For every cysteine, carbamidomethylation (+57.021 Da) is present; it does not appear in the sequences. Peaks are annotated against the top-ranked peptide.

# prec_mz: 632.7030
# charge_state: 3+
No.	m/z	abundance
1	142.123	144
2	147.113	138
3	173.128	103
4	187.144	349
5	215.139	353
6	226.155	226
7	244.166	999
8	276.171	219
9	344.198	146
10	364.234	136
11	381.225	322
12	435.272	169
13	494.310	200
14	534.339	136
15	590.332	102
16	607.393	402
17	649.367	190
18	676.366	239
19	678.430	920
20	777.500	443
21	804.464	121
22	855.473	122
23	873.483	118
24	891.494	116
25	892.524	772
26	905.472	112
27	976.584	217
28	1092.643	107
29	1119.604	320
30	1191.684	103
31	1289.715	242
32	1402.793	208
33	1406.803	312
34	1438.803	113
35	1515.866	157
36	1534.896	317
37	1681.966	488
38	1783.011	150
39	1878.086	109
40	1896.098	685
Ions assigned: 147.113 [y1 +K] | 244.166 [y2 +P] | 381.225 [y3 +H] | 494.310 [y4 +L] | 607.393 [y5 +I] | 678.430 [y6 +A] | 777.500 [y7 +V] | 892.524 [y8 +D] | 1092.643 [y10 +SI] | 1406.803 [y13 +ADK] | 1534.896 [y14 +K] | 1681.966 [y15 +F] | 1783.011 [y16 +T] | 215.139 [b2 +LT] | 676.366 [b6] | 804.464 [b7 +K] | 891.494 [b8 +S] | 1119.604 [b10 +ID] | 1289.715 [b12 +VA] | 1402.793 [b13 +I] | 1515.866 [b14 +L] | 226.155 [y2-H2O] | 344.198 [b3-H2O] | 873.483 [b8-H2O] | 187.144 [a2] | 1896.098 [precursor] | 276.171 [int(FK)] | 364.234 [int(ILH)] | 435.272 [int(AILH)]
Top hit: LTFKADKSIDVAILHPK - 0.99
Error: -0.5 ppm | Intensity explained: 87% | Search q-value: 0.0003 | Residues the ladder does not order: A5-D6

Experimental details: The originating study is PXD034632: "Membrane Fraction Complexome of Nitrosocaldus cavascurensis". The sample originates from Candidatus Nitrosocaldus cavascurensis. Experimental condition: material: cell membrane fraction; medium: freshwater medium with 1 mM ammonium chloride and 1 mM pyruvate; setting: bioreactor batch culture at 68 °C, pH 7.0; extract: n-dodecyl-beta-D-maltoside solubilized membrane proteins, blue-native PAGE gel bands. The proteins underwent trypsin digestion. Acquisition instrument: Q Exactive HF. Fragment m/z values are singly charged equivalents where a charge could be assigned, and as recorded otherwise.